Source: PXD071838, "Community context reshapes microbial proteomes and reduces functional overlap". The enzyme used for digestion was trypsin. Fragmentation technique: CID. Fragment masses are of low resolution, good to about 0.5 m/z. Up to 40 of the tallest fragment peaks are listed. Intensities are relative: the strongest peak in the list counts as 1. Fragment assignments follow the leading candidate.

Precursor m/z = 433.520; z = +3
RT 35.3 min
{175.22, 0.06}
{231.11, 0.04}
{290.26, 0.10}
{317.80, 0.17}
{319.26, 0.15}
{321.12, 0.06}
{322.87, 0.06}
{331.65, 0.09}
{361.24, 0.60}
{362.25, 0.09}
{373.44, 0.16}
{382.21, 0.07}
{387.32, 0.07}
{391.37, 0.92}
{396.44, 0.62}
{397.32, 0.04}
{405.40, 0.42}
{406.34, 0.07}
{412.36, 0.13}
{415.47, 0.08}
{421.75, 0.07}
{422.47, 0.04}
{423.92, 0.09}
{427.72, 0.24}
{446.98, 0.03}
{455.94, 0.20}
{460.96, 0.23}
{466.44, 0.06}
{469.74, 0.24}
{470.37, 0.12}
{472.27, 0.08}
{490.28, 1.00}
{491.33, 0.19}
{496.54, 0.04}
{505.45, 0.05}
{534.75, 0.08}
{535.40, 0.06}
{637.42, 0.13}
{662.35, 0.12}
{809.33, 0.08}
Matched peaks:
- y1, 175.22
- b2, 231.11
- y2, 290.26
- y5++, 319.26
- b5-H2O++, 322.87
- b5++, 331.65
- y3, 361.24
- y3 iso1, 362.25
- b6-H2O++, 396.44
- b6++, 405.40
- precursor-H2O+++, 427.72
- b7-H2O++, 460.96
- y7++, 466.44
- b7++, 469.74
- y4-H2O, 472.27
- y4, 490.28
- y4 iso1, 491.33
- b8++, 505.45
- y8++, 534.75
- y5, 637.42
- b5, 662.35
- b6, 809.33
Proposed peptides:
1. TEHM[Oxidation]FFEADR, 0.99
Modified residues: oxidation on M4
Molecular formula: C56H79N15O19S
Cleavages seen: 7 of 9
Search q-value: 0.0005
Taxon: Butyrivibrio fibrisolvens
Precursor neutral mass: 1297.538 Da
Order taken from the database: T1-E2, M4-F5